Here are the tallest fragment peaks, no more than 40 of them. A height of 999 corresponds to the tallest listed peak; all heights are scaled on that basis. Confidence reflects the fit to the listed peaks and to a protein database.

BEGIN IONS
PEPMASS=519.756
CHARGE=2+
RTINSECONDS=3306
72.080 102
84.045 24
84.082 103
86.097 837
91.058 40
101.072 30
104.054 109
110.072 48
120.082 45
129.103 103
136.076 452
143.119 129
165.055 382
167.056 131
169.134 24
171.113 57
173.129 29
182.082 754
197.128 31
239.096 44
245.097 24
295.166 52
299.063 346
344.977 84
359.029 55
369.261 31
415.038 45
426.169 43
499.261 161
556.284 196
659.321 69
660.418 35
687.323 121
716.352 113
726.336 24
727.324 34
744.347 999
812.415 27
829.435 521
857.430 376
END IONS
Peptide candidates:
1) RVQDGMGLY | 99%
Mods: none
Chemical formula: C44H71N13O14S
Monoisotopic mass: 1037.4964 Da
Bonds covered: 5 of 8
Organism: Homo sapiens
Measured neutral mass: 1037.497 Da
Order not fixed by the main ion series: R1-D4
Matched peaks: immonium V 72.08 | immonium Q-NH3 84.05 | immonium L/I 86.10 | immonium Q 101.07 | immonium M 104.05 | immonium Y 136.08 | internal GL-CO 143.12 | internal GL 171.11 | y1 182.08 | y2 295.17 | b4 499.26 | b5 556.28 | b6 687.32 | a7 716.35 | b7-H2O 726.34 | b7-NH3 727.32 | b7 744.35 | a8 829.44 | b8 857.43

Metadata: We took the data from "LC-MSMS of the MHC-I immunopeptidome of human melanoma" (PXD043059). Taxonomy: Homo sapiens. Experimental condition: extract: MHC class I immunoprecipitated peptides. Enzyme field: none; sample not digested. Instrument = orbitrap.